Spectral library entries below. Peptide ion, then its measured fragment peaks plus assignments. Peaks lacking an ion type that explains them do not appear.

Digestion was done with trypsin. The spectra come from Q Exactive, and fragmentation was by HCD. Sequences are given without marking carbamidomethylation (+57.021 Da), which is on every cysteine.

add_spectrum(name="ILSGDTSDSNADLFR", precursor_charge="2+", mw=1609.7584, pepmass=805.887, peakList=[(145.061, 7, "SG internal"), (171.076, 3, "TS-H2O internal"), (173.128, 4, "LS-CO internal"), (175.119, 16, "y(1)"), (189.087, 3, "TS internal"), (199.181, 100, "a(2)"), (201.124, 9, "LS internal"), (217.082, 7, "DT internal"), (227.175, 44, "b(2)"), (260.087, 14, "SGD internal"), (274.103, 4, "GDT internal"), (314.207, 6, "b(3)"), (322.187, 12, "y(2)"), (361.135, 13, "SGDT internal"), (373.171, 7, "LSGD internal"), (435.271, 38, "y(3)"), (550.299, 13, "y(4)"), (621.335, 12, "y(5)"), (735.379, 11, "y(6)"), (740.339, 3, "y(14)-H2O^2+"), (822.410, 43, "y(7)"), (937.438, 29, "y(8)"), (1006.459, 4, "y(9)-H2O"), (1024.470, 45, "y(9)"), (1107.509, 3, "y(10)-H2O"), (1125.518, 36, "y(10)"), (1240.547, 13, "y(11)"), (1279.558, 3, "y(12)-H2O"), (1297.567, 31, "y(12)"), (1366.588, 11, "y(13)-H2O"), (1384.599, 95, "y(13)"), (1497.685, 6, "y(14)")])
Assignment confidence: 99%